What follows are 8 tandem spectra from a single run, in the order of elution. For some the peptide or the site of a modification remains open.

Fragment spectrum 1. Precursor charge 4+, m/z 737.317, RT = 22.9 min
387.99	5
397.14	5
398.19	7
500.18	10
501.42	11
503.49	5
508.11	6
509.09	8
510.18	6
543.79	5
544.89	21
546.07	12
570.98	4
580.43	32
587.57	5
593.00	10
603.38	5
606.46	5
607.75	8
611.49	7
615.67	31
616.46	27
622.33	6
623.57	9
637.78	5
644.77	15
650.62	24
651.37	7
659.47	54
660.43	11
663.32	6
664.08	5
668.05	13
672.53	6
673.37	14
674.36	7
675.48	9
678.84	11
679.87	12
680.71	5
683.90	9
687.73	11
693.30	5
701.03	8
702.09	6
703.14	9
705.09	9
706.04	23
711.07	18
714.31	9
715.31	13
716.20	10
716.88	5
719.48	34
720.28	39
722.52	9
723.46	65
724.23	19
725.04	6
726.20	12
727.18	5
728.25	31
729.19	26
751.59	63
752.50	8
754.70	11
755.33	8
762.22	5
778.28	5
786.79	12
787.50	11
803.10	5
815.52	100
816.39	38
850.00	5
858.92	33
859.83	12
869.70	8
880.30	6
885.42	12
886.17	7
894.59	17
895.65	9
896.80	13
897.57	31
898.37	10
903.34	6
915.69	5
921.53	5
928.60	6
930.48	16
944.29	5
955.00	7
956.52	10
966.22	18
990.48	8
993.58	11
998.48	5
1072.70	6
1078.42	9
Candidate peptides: no confident match
Observed mass: 2945.239 Da

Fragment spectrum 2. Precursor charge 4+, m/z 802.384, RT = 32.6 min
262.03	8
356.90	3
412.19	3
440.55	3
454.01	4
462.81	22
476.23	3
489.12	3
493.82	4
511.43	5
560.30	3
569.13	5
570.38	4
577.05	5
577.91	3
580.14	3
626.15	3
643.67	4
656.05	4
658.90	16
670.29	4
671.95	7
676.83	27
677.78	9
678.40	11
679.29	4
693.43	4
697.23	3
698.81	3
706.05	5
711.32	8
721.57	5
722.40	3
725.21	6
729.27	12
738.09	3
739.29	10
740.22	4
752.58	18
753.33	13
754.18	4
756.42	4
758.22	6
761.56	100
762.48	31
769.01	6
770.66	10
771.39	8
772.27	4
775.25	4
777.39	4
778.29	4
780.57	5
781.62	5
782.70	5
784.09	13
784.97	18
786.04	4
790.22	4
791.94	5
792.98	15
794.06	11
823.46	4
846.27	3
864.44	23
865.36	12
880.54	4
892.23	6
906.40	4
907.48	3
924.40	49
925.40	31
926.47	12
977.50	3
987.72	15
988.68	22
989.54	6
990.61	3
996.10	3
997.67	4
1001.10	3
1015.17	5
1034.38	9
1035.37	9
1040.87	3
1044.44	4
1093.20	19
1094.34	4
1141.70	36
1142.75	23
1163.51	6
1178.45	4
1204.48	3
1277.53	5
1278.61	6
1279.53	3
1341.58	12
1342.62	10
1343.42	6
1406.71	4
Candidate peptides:
1. ERPPETLTPPPPYGHQPQTGSGESSGTTGDK with an M+1 precursor (90%)
PTMs: none; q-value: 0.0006; Observed mass: 3205.507 Da (M+1 peak); Order not shown by the fragments: E1-L7, P12-H15, Q16-E23, S24-G29, D30-K31
Labelled peaks: y2+ = 262.03 | y8+ = 752.58 | y16++ = 769.01 | y20++ = 996.10 | y21++ = 1044.44 | y22++ = 1093.20 | y22+++ = 729.27 | y23++ = 1141.70 | y23+++ = 761.56 | b7+ = 823.46 | b8+ = 924.40 | b8++ = 462.81 | y9-NH3+ = 864.44 | y9-NH3+ isotope = 865.36 | b8+ isotope = 925.40

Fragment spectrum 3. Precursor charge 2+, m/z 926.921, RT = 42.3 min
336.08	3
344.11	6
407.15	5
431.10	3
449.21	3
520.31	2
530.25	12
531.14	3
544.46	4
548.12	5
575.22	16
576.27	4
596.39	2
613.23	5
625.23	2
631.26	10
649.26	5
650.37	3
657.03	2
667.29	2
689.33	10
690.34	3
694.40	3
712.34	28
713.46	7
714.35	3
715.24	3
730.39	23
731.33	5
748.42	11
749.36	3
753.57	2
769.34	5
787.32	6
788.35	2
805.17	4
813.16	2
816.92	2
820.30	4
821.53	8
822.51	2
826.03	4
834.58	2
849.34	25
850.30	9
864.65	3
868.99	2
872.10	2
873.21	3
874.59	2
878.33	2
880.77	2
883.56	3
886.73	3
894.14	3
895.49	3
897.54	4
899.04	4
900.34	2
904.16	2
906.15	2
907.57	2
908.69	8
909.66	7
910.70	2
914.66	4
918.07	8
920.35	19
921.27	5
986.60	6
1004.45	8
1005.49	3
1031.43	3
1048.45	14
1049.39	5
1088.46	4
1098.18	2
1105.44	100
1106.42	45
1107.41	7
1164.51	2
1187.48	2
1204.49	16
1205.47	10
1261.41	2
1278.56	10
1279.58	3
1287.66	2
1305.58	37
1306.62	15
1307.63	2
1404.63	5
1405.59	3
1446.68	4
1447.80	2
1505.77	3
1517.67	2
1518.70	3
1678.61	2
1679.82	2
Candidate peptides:
1. SPYTVTVGQAC(+57.02)N(+0.98)PAAC(+57.02)R (60%)
2. another sequence or form (40%)
Observed mass: 1851.827 Da
Labelled peaks: y6+ = 689.33 | y7+ = 849.34 | y8+ = 920.35 | y9+ = 1048.45 | y10+ = 1105.44 | y11+ = 1204.49 | y12+ = 1305.58 | y13+ = 1404.63 | y14+ = 1505.77 | y16++ = 883.56 | b4+ = 449.21 | b6+ = 649.26 | b7+ = 748.42 | b10+ = 1004.45 | b11+ = 1164.51 | b12+ = 1279.58 | b15+ = 1518.70 | b16+ = 1678.61 | y9-NH3+ = 1031.43 | y10-NH3+ = 1088.46 | b5-H2O+ = 530.25 | b6-H2O+ = 631.26 | b7-H2O+ = 730.39 | b8-H2O+ = 787.32 | p-H2O++ = 918.07 | b5-H2O+ isotope = 531.14 | y6+ isotope = 690.34 | b7+ isotope = 749.36 | b8-H2O+ isotope = 788.35 | y7+ isotope = 850.30 | y8+ isotope = 921.27 | b10+ isotope = 1005.49 | y9+ isotope = 1049.39 | y10+ isotope = 1106.42 | y11+ isotope = 1205.47 | y12+ isotope = 1306.62 | y13+ isotope = 1405.59

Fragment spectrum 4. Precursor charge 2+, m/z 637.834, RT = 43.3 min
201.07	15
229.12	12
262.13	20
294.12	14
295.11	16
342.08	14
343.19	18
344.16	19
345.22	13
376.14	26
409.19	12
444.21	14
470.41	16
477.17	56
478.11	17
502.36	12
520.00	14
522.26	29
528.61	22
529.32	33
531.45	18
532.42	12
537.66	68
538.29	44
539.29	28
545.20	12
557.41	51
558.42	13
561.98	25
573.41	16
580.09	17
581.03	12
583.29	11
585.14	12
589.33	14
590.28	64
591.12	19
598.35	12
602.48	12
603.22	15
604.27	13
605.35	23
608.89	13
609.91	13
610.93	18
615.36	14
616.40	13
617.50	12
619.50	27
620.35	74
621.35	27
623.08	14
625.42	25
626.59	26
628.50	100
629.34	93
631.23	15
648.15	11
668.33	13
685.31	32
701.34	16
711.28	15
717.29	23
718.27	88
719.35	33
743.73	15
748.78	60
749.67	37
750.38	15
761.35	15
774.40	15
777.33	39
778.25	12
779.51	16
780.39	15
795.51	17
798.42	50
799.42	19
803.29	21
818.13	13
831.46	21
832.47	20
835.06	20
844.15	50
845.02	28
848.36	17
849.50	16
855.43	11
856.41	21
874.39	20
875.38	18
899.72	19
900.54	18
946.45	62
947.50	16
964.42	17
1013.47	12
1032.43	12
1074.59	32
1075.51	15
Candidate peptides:
1. SLQDLQLTNN(+0.98)K (95%)
PTMs: deamidation on N10; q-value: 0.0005; Observed mass: 1273.653 Da; Order not shown by the fragments: S1-L2, N10-K11
Labelled peaks: y2+ = 262.13 | y3+ = 376.14 | y4+ = 477.17 | y5+ = 590.28 | y6+ = 718.27 | y7+ = 831.46 | y8+ = 946.45 | y9+ = 1074.59 | y9++ = 537.66 | b2+ = 201.07 | b4+ = 444.21 | b5+ = 557.41 | b6+ = 685.31 | b7+ = 798.42 | b9+ = 1013.47 | y6-NH3+ = 701.34 | b6-NH3+ = 668.33 | p-H2O++ = 628.50 | y4+ isotope = 478.11 | b5+ isotope = 558.42 | y5+ isotope = 591.12 | y6+ isotope = 719.35 | b7+ isotope = 799.42 | y8+ isotope = 947.50 | y9+ isotope = 1075.51

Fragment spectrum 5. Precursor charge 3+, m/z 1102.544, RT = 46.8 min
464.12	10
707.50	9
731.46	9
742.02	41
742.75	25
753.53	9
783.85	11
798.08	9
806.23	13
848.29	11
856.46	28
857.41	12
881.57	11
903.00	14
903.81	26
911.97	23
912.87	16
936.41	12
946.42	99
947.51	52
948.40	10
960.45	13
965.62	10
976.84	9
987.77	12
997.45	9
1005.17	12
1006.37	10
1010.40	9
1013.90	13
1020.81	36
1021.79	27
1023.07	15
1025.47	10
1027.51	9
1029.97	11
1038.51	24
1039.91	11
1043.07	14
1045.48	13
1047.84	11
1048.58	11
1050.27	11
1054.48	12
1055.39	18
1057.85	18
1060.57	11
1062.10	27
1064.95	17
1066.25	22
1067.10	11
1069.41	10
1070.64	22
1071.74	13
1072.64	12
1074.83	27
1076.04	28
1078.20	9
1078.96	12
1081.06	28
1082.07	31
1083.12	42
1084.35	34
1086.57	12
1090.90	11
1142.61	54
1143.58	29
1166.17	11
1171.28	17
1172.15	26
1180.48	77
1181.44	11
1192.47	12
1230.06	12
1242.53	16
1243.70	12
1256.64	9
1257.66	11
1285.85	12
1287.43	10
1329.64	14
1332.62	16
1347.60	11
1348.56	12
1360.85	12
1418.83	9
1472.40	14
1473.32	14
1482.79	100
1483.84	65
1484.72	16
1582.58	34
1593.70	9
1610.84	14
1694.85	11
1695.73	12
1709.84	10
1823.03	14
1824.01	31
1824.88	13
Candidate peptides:
1. MTEPSSVNPRPAAASVVQPENPVPAAQDTTDK with an M+1 precursor (99%)
PTMs: none; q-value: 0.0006; Observed mass: 3304.610 Da (M+1 peak); Order not shown by the fragments: M1-V7, P9-P11, A12-V16, P24-A26, Q27-D28, T29-K32
Labelled peaks: y4+ = 464.12 | y6+ = 707.50 | y9+ = 946.42 | y10+ = 1045.48 | y11+ = 1142.61 | y12+ = 1256.64 | y14+ = 1482.79 | y14++ = 742.02 | y15+ = 1610.84 | y16+ = 1709.84 | y21++ = 1055.39 | y24++ = 1230.06 | y25++ = 1287.43 | b17+ = 1694.85 | b17++ = 848.29 | b18+ = 1823.03 | b18++ = 911.97 | b19++ = 960.45 | b21++ = 1082.07 | b23++ = 1180.48 | y10-H2O+ = 1027.51 | b23-H2O++ = 1171.28 | y9+ isotope = 947.51 | y11+ isotope = 1143.58 | y14+ isotope = 1483.84 | b17+ isotope = 1695.73

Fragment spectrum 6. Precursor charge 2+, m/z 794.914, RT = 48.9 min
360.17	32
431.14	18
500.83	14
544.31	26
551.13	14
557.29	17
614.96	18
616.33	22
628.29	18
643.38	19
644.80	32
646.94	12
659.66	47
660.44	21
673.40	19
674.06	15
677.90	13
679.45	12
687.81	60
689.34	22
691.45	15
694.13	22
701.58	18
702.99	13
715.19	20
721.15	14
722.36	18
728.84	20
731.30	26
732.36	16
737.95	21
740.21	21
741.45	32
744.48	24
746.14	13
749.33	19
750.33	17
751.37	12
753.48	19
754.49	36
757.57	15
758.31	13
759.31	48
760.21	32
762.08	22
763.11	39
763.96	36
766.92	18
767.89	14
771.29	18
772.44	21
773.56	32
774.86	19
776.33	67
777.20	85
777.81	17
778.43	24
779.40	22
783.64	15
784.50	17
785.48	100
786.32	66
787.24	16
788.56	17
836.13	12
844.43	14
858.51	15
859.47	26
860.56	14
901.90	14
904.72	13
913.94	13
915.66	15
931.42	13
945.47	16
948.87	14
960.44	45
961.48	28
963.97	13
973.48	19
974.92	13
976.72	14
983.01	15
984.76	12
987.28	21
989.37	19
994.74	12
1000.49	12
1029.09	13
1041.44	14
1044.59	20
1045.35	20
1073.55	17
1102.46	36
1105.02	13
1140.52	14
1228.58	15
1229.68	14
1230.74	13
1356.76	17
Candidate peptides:
1. ALTTQ(+0.98)LTDAELAQGR (95%)
PTMs: deamidation on Q5; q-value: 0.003; Observed mass: 1587.813 Da; Order not shown by the fragments: T3-Q5, Q13-R15
Labelled peaks: y3+ = 360.17 | y4+ = 431.14 | y5+ = 544.31 | y6+ = 673.40 | y7+ = 744.48 | y8+ = 859.47 | y9+ = 960.44 | y10+ = 1073.55 | y13++ = 702.99 | y14++ = 759.31 | y8+ isotope = 860.56 | y9+ isotope = 961.48

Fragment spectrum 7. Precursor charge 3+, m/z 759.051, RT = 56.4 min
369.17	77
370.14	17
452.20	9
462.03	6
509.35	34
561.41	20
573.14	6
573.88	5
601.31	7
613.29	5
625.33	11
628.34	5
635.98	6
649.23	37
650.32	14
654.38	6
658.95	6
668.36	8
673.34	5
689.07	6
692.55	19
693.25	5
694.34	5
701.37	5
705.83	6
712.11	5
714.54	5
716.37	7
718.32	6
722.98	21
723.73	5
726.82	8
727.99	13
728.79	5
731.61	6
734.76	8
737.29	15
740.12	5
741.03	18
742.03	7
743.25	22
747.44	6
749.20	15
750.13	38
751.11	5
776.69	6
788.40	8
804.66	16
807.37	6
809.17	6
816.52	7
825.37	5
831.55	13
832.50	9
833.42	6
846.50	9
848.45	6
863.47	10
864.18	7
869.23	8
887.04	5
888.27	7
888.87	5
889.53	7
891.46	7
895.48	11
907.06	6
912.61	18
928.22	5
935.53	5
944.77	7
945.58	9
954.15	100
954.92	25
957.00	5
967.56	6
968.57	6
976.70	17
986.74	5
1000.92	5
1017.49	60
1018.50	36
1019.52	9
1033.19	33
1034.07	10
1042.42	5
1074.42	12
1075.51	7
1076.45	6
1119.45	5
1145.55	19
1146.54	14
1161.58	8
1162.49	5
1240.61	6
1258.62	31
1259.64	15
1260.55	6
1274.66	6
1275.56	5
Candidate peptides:
1. PIIQSEYGADAIPGIHEDPPR (99%)
PTMs: none; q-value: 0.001; Observed mass: 2274.131 Da; Order not shown by the fragments: G8-A9, P13-G14, I15-H16, E17-D18, P19-R21
Labelled peaks: y3+ = 369.17 | y5+ = 613.29 | y7+ = 863.47 | y9+ = 1017.49 | y9++ = 509.35 | y11++ = 601.31 | y12++ = 658.95 | y14++ = 722.98 | y15++ = 804.66 | y16++ = 869.23 | y17++ = 912.61 | y18++ = 976.70 | y19++ = 1033.19 | y20+++ = 726.82 | b4+ = 452.20 | b6+ = 668.36 | b7+ = 831.55 | b10+ = 1074.42 | b11+ = 1145.55 | b12+ = 1258.62 | b18++ = 954.15 | b12-H2O+ = 1240.61 | y3+ isotope = 370.14 | y9+ isotope = 1018.50 | b10+ isotope = 1075.51 | b11+ isotope = 1146.54 | b12+ isotope = 1259.64

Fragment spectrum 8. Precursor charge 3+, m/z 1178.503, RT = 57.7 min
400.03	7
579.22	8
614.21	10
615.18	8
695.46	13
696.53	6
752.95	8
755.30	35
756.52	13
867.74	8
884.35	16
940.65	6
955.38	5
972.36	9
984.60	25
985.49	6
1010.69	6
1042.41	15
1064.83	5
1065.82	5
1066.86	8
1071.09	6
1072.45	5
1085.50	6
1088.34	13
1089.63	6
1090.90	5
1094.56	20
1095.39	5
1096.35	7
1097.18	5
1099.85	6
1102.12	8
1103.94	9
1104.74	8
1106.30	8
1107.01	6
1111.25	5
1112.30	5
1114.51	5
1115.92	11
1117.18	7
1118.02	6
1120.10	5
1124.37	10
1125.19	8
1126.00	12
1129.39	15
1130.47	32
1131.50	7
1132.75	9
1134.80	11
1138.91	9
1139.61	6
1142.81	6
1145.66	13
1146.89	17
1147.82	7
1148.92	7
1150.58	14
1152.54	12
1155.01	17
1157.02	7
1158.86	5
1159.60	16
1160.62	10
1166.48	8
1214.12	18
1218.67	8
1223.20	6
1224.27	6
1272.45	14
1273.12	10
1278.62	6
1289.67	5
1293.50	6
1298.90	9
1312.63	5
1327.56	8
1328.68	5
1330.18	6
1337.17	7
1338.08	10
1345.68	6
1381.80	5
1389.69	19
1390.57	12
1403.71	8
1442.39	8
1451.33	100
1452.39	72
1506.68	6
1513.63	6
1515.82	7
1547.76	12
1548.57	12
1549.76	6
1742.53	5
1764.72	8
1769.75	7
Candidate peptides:
1. QGSGSSQPMEVQEGYGFGSDDPYSSAEPHVSGMK with an M+1 precursor (90%)
PTMs: none; Observed mass: 3532.487 Da (M+1 peak); Order not shown by the fragments: Q1-Q7, P8-M9, G16-F17, G18-D20, P22-Y23, P28-K34
Labelled peaks: y7+ = 755.30 | y8+ = 884.35 | y9+ = 955.38 | y10+ = 1042.41 | y11+ = 1129.39 | y13++ = 695.46 | y14++ = 752.95 | y19++ = 984.60 | y20++ = 1065.82 | y21++ = 1094.56 | y22++ = 1158.86 | y24++ = 1272.45 | y25++ = 1337.17 | y27++ = 1451.33 | b11+ = 1088.34 | b17+ = 1769.75 | b21++ = 1072.45 | y23-H2O++ = 1214.12 | b5-NH3+ = 400.03 | b7-H2O+ = 614.21 | b10-NH3+ = 972.36 | b13-H2O+ = 1327.56 | b15-NH3+ = 1548.57 | b27++ or y13+ = 1389.69 | b13-H2O+ isotope = 1328.68 | b15-NH3+ isotope = 1549.76

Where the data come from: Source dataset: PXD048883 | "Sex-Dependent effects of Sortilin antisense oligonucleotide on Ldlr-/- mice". The sample is from Mus musculus. Protease for the digest: trypsin. The fragmentation method was CID, and the measurements were made on Orbitrap Fusion Lumos. Expect fragment mass errors of up to 0.5 m/z.